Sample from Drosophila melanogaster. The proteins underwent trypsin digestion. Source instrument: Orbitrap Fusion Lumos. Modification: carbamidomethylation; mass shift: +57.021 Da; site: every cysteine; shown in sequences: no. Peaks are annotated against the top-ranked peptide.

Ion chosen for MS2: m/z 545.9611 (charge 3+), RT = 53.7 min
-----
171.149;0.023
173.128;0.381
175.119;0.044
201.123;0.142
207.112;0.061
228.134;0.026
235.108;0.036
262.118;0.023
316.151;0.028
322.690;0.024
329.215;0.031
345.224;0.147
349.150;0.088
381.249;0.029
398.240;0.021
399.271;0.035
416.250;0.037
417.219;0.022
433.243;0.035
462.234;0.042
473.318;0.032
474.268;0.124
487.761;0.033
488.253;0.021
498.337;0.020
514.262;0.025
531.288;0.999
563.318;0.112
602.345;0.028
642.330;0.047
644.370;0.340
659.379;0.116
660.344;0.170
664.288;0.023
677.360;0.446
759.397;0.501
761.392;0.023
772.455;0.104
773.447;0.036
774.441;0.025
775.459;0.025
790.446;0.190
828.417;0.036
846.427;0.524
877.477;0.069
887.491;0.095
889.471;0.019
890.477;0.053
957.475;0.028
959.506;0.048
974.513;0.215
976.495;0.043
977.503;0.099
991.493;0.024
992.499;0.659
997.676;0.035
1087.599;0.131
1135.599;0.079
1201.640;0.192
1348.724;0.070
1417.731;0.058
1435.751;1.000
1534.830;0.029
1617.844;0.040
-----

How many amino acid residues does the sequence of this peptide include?
Its length is 15 residues.

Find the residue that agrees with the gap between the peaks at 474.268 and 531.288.
The gap equals 57.020 and corresponds to glycine (G), which has a residue mass of 57.021.

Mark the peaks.
y_1 = 175.119, y_3 = 345.224, y_4 = 474.268, y_5 = 531.288, y_6 = 644.370, y_6++ = 322.690, y_7 = 759.397, y_8 = 846.427, y_9 = 959.506, b_3 = 329.215, b_4 = 416.250, b_5 = 563.318, b_6 = 677.360, b_7 = 790.446, b_8 = 877.477, b_9 = 992.499, y_5-NH3 = 514.262, y_8-H2O = 828.417, b_4-H2O = 398.240, int. TV-CO = 173.128, int. TV = 201.123, int. SF-CO = 207.112, int. NL = 228.134, int. SF = 235.108, int. FN = 262.118, int. LSD = 316.151, int. SFN = 349.150, int. SFNL = 462.234

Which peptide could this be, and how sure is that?
KTVSFNLSDIGEGIR (confidence 0.99)